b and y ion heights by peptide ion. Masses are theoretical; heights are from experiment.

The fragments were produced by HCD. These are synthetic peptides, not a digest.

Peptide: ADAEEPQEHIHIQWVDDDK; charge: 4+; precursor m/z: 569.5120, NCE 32
#1 147.11; 0.21 = y1
#2 187.07; 0.89 = b2
#3 258.11; 0.15 = b3
#4 262.14; 0.56 = y2
#5 377.17; 0.22 = y3
#6 387.15; 0.02 = b4
#7 453.20; 0.04 = y7++
#8 492.19; 0.23 = y4
#9 509.75; 0.02 = y8++
#10 554.93; 0.02 = y13+++
#11 578.28; 0.09 = y9++
#12 587.28; 0.82 = y14+++
#13 591.26; 0.18 = y5
#14 630.30; 0.03 = y15+++
#15 634.82; 0.10 = y10++
#16 673.31; 0.02 = y16+++
#17 696.99; 0.07 = y17+++
#18 703.35; 0.16 = y11++
#19 735.33; 0.02 = y18+++
#20 749.85; 0.18 = b13++
#21 767.87; 0.16 = y12++
#22 777.34; 0.33 = y6
#23 831.90; 0.10 = y13++
#24 880.42; 1.00 = y14++
#25 905.40; 0.12 = y7
#26 944.94; 0.09 = y15++
#27 1009.47; 0.05 = y16++
#28 1018.48; 0.13 = y8
#29 1120.49; 0.02 = b10
#30 1155.54; 0.15 = y9
#31 1268.63; 0.06 = y10
#32 1405.69; 0.03 = y11
#33 1498.69; 0.03 = b13
#34 1534.73; 0.02 = y12

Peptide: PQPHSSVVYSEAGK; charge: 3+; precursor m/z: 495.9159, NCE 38
#1 147.11; 0.35 = y1
#2 204.13; 0.68 = y2
#3 226.12; 0.68 = b2
#4 230.62; 0.53 = b4++
#5 274.13; 0.33 = b5++
#6 275.17; 1.00 = y3
#7 317.65; 0.47 = b6++
#8 367.19; 0.15 = b7++
#9 404.21; 0.26 = y4
#10 460.23; 0.31 = b4
#11 491.25; 0.78 = y5
#12 547.26; 0.05 = b5
#13 582.29; 0.05 = y11++
#14 634.29; 0.20 = b6
#15 654.31; 0.91 = y6
#16 733.36; 0.16 = b7
#17 753.38; 0.40 = y7
#18 832.43; 0.05 = b8
#19 852.45; 0.05 = y8
#20 939.48; 0.04 = y9
#21 1026.51; 0.07 = y10

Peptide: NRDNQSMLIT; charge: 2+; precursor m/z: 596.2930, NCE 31
#1 120.07; 0.05 = y1
#2 233.15; 0.16 = y2
#3 271.15; 0.01 = b2
#4 314.64; 0.02 = b5++
#5 358.16; 0.09 = b6++
#6 386.18; 0.02 = b3
#7 423.68; 0.07 = b7++
#8 480.22; 0.05 = b8++
#9 500.22; 0.01 = b4
#10 628.28; 0.04 = b5
#11 715.31; 0.16 = b6
#12 846.35; 0.62 = b7
#13 959.44; 1.00 = b8
#14 1072.52; 0.05 = b9

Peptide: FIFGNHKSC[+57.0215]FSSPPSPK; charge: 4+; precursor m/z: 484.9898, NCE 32
#1 147.11; 0.31 = y1
#2 244.17; 0.57 = y2
#3 261.16; 0.38 = b2
#4 263.16; 0.50 = y5++
#5 331.20; 0.17 = y3
#6 408.23; 0.04 = b3
#7 428.25; 0.46 = y4
#8 510.58; 0.06 = y14+++
#9 525.30; 1.00 = y5
#10 559.60; 0.33 = y15+++
#11 579.29; 0.44 = b5
#12 597.29; 0.10 = y16+++
#13 611.30; 0.07 = y11++
#14 612.34; 0.30 = y6
#15 699.37; 0.17 = y7
#16 765.36; 0.06 = y14++
#17 838.90; 0.05 = y15++

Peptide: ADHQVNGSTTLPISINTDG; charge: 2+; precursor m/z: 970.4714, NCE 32
#1 406.16; 0.27 = y4
#2 452.19; 0.61 = b4
#3 551.26; 0.42 = b5
#4 606.27; 0.16 = y6
#5 665.30; 0.35 = b6
#6 809.35; 0.17 = b8
#7 816.41; 0.80 = y8
#8 910.40; 0.15 = b9
#9 1011.45; 0.35 = b10
#10 1124.53; 1.00 = b11
#11 1334.67; 0.18 = b13

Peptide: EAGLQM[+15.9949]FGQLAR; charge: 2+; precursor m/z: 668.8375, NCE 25
#1 175.12; 0.31 = y1
#2 201.09; 0.09 = b2
#3 246.16; 0.52 = y2
#4 258.11; 0.29 = b3
#5 359.24; 0.42 = y3
#6 371.19; 0.15 = b4
#7 419.72; 0.02 = y7++
#8 483.74; 0.50 = y8++
#9 487.30; 0.18 = y4
#10 499.25; 0.10 = b5
#11 540.29; 0.17 = y9++
#12 544.32; 0.89 = y5
#13 568.80; 0.41 = y10++
#14 604.32; 0.11 = y11++
#15 646.29; 0.08 = b6
#16 691.39; 0.91 = y6
#17 793.35; 0.06 = b7
#18 838.42; 1.00 = y7
#19 850.38; 0.02 = b8
#20 966.48; 0.76 = y8
#21 978.43; 0.04 = b9
#22 1079.57; 0.04 = y9
#23 1091.52; 0.04 = b10
#24 1136.59; 0.11 = y10
#25 1162.56; 0.03 = b11

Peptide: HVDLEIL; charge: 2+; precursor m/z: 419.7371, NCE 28
#1 132.10; 0.45 = y1
#2 237.13; 0.28 = b2
#3 245.19; 0.10 = y2
#4 352.16; 0.15 = b3
#5 465.25; 0.28 = b4
#6 594.29; 1.00 = b5
#7 707.37; 0.18 = b6

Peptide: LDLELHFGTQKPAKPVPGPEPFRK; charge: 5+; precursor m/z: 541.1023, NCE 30
#1 147.11; 0.04 = y1
#2 183.12; 0.22 = y4+++
#3 229.12; 0.56 = b2
#4 274.17; 0.23 = y4++
#5 303.21; 0.01 = y2
#6 309.84; 0.01 = y8+++
#7 342.20; 0.03 = b3
#8 361.20; 0.01 = b6++
#9 375.21; 0.01 = y10+++
#10 387.22; 0.34 = y6++
#11 415.73; 0.07 = y7++
#12 450.28; 0.04 = y3
#13 464.26; 1.00 = y8++
#14 471.24; 0.06 = b4
#15 473.94; 0.12 = y13+++
#16 513.79; 0.01 = y9++
#17 516.64; 0.06 = y14+++
#18 547.34; 0.90 = y4
#19 559.33; 0.04 = y15+++
#20 562.32; 0.08 = y10++
#21 584.33; 0.01 = b5
#22 592.33; 0.01 = b16+++
#23 593.01; 0.01 = y16+++
#24 612.02; 0.06 = y17+++
#25 626.36; 0.05 = y11++
#26 643.69; 0.07 = b18+++
#27 661.04; 0.15 = y18+++
#28 661.88; 0.02 = y12++
#29 676.38; 0.13 = y5
#30 690.37; 0.01 = b12++
#31 706.73; 0.21 = y19+++
#32 710.41; 0.52 = y13++
#33 721.39; 0.02 = b6
#34 744.42; 0.14 = y20+++
#35 773.43; 0.13 = y6
#36 774.46; 0.16 = y14++
#37 787.43; 0.11 = y21+++
#38 830.45; 0.16 = y7
#39 888.00; 0.01 = b16++
#40 917.52; 0.02 = y17++
#41 927.50; 0.24 = y8
#42 991.05; 0.02 = y18++
#43 1123.63; 0.05 = y10
#44 1154.58; 0.01 = b10